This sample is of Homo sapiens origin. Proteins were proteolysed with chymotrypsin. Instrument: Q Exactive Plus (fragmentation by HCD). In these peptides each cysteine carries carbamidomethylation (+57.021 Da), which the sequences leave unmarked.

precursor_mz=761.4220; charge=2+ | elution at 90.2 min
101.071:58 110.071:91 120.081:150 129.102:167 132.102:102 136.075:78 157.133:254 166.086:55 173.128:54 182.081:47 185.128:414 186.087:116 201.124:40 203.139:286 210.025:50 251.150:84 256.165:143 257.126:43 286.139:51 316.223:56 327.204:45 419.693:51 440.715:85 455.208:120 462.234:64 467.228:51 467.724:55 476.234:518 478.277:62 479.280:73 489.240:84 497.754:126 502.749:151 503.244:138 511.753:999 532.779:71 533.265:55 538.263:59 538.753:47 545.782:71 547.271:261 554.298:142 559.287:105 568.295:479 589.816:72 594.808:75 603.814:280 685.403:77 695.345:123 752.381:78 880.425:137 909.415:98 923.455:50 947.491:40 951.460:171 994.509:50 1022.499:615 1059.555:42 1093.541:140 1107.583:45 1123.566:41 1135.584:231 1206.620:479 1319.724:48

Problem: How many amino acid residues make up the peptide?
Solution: 17 residues long.

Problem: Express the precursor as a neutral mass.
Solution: Taking the proton mass 1.00728 off the m/z and then multiplying by 2 gives 1520.829 Da.

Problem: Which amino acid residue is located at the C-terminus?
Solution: L/I, that is, leucine or isoleucine.

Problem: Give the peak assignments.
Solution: {"y1 +L": 132.102, "y2 +A": 203.139, "y3 +I": 316.223, "b2 +IH": 251.150, "b8": 695.345, "b10 +GQ": 880.425, "b10^2+": 440.715, "b11 +A": 951.460, "b11^2+": 476.234, "b12 +A": 1022.499, "b12^2+": 511.753, "b13 +I": 1135.584, "b13^2+": 568.295, "b14 +A": 1206.620, "b14^2+": 603.814, "y2-H2O": 185.128, "b11-H2O^2+": 467.228, "b11-NH3^2+": 467.724, "b12-H2O^2+": 502.749, "b12-NH3^2+": 503.244, "b13-H2O^2+": 559.287, "b14-H2O^2+": 594.808, "a12": 994.509, "a13": 1107.583, "int GQ": 186.087, "int AAI": 256.165, "int GQA": 257.126, "int AAIA": 327.204, "imm. Q": 101.071, "imm. H": 110.071}

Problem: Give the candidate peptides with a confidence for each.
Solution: IHSGSGGVGQAAIAIAL - 0.99

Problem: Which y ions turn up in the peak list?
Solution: y1, y2 and y3.

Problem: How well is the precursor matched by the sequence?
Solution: The expected m/z is 761.4228, making the error -1.1 ppm.

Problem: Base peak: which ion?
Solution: You are looking at b12^2+ at m/z 511.753, which corresponds to the first 12 residues (IHSGSGGVGQAA), charge 2+.

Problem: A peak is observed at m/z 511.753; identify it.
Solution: Peak at m/z 511.753, assigned b12^2+: the first 12 residues (IHSGSGGVGQAA), charge 2+.